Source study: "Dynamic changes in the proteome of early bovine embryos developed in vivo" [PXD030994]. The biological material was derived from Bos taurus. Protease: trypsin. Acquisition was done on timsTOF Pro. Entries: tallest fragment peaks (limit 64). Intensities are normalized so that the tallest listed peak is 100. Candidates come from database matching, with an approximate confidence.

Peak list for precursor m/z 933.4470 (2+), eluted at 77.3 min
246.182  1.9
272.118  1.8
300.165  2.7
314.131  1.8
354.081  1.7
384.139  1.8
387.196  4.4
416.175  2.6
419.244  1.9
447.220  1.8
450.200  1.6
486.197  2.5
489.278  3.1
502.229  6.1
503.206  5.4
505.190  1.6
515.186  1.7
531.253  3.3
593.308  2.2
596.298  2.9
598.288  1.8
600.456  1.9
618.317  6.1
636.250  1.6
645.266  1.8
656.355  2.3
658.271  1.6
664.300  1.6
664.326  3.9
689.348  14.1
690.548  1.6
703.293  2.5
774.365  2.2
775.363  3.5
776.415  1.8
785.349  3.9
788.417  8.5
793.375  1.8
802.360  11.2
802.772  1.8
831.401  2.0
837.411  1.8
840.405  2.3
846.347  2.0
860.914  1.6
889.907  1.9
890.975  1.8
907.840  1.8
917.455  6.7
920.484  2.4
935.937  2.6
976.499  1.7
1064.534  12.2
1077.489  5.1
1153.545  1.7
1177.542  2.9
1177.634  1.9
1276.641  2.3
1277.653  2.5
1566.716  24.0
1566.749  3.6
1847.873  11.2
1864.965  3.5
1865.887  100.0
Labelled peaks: internal AEA (272.118), b2 (300.165), b3 (387.196), internal FEVA (447.220), y5 (489.278), b4 (502.229), y6 (618.317), y7 (689.348), b7 (703.293), a8 (774.365), y16-NH3++ (775.363), y8 (788.417), b8 (802.360), y17-H2O++ (831.401), y17++ (840.405), y9 (917.455), y10 (1064.534), b11 (1177.542), y16 (1566.749), precursor (1865.887)
Peptide call: WLSDGSGVFEVAEASGVR, probability 0.99
Modified residues: none
Elemental formula: C82H124N22O28
Monoisotopic mass: 1864.8955 Da
Explained intensity: 60%
Bonds covered: 11 of 17
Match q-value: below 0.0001
Source protein: Heat shock protein 75 kDa, mitochondrial (TRAP1, Q2TBI4)
Protein positions: 230-247
Organism: Bos taurus
Observed mass: 1864.879 Da